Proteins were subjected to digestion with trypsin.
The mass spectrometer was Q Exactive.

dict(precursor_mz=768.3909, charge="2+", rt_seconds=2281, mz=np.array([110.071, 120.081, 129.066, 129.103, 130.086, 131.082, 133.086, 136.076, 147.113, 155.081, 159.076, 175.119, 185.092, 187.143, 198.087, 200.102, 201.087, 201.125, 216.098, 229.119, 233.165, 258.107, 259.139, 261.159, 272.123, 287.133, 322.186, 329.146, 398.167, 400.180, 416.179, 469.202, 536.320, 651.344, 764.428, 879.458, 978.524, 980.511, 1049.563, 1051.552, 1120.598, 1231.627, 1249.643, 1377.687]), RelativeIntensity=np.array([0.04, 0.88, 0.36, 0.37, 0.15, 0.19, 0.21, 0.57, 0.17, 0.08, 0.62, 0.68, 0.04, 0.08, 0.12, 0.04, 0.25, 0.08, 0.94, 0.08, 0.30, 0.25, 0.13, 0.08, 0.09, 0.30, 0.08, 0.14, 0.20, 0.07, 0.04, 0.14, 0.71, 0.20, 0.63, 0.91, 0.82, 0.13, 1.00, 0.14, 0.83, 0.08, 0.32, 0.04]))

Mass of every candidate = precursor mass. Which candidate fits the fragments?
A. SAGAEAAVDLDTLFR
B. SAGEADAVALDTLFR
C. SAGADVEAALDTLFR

It's A: SAGAEAAVDLDTLFR.

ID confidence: very high
Peak assignments: y1 175.12, y2 322.19, y4 536.32, y5 651.34, y6 764.43, y7 879.46, y8 978.52, y9 1049.56, y10 1120.60, y11 1249.64, y13 1377.69, b2 159.08, b3 216.10, b4 287.13, b5 416.18, y11-H2O 1231.63, b3-H2O 198.09, b5-H2O 398.17, b6-H2O 469.20, a2 131.08, a4 259.14, internal AG 129.07, internal AGA 200.10, internal AE 201.09, internal DL-CO 201.13, internal DL 229.12, internal LF-CO 233.17, internal GAE 258.11, internal LF 261.16, internal AEA 272.12, internal AGAE 329.15, imm. F 120.08